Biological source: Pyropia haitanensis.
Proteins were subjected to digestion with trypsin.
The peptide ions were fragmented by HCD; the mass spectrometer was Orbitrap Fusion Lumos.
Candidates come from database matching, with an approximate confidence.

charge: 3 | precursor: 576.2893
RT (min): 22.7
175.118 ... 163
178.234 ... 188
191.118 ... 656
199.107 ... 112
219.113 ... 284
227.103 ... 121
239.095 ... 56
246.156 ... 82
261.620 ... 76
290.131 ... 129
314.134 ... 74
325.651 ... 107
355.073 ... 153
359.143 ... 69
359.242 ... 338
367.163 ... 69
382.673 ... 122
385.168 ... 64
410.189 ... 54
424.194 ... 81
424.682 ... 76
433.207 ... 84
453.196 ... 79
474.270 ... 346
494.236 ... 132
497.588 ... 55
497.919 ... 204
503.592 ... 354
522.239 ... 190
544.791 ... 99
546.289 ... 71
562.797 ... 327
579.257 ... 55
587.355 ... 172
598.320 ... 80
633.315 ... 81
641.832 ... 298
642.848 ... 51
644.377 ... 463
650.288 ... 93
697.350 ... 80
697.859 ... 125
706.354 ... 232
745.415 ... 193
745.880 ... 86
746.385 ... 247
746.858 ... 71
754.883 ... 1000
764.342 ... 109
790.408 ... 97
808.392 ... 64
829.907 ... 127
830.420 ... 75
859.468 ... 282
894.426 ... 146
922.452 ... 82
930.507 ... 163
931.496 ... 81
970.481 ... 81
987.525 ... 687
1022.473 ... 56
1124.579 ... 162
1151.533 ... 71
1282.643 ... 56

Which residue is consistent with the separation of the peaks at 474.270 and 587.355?
gap=113.085; residue=leucine or isoleucine (L/I); residue mass=113.084

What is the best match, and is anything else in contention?
FAPESAHGANTGLDIAR [confident]

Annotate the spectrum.
y1 (175.118), a2 (191.118), internal PE-CO (199.107), b2 (219.113), internal PE (227.103), y2 (246.156), internal PES (314.134), y3 (359.242), y4 (474.270), y15+++ (503.592), y11++ (562.797), internal PESAHG (579.257), y5 (587.355), y12++ (598.320), y13-NH3++ (633.315), y13++ (641.832), y6 (644.377), y14-H2O++ (697.350), y14++ (706.354), y7 (745.415), y15-H2O++ (745.880), y15++ (754.883), y16++ (790.408), y8 (859.468), y9 (930.507), y10 (987.525), y11 (1124.579), y13 (1282.643)